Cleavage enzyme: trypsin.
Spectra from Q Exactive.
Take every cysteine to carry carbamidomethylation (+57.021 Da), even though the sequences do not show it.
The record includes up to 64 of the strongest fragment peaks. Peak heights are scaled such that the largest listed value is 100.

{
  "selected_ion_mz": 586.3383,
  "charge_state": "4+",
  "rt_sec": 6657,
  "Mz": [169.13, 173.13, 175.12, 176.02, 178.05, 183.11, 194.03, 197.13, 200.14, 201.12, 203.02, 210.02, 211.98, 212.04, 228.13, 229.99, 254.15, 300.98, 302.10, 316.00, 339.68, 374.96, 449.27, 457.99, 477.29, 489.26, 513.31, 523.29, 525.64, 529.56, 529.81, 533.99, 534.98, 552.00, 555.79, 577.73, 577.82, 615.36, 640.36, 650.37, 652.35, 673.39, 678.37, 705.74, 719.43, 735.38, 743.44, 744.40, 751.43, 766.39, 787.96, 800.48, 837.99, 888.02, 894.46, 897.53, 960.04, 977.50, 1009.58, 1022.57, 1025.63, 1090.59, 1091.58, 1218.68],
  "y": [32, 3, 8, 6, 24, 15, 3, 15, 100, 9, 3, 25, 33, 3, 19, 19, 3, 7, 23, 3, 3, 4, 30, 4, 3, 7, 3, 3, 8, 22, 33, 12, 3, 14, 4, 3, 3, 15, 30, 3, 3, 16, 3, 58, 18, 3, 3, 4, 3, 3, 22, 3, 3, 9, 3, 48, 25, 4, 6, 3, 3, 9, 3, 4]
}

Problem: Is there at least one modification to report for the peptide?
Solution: No, nothing to report.

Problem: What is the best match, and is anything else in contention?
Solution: {"NIPVGSTVHGIELKPGKGAQIAR": "almost certain"}

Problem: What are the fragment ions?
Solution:
* 169.13 = int(PV-CO)
* 173.13 = int(TV-CO)
* 175.12 = y1
* 183.11 = int(TV-H2O)
* 197.13 = int(PV)
* 200.14 = a2
* 201.12 = int(TV)
* 228.13 = b2
* 254.15 = int(PVG)
* 449.27 = y9^2
* 525.64 = y15^3
* 529.56 = y21^4
* 529.81 = y21^4 13C
* 615.36 = y6
* 640.36 = y19^3
* 673.39 = y20^3
* 705.74 = y21^3
* 719.43 = y14^2
* 787.96 = y15^2
* 800.48 = y8
* 888.02 = y17^2
* 897.53 = y9
* 960.04 = y19^2
* 1009.58 = y20^2
* 1025.63 = y10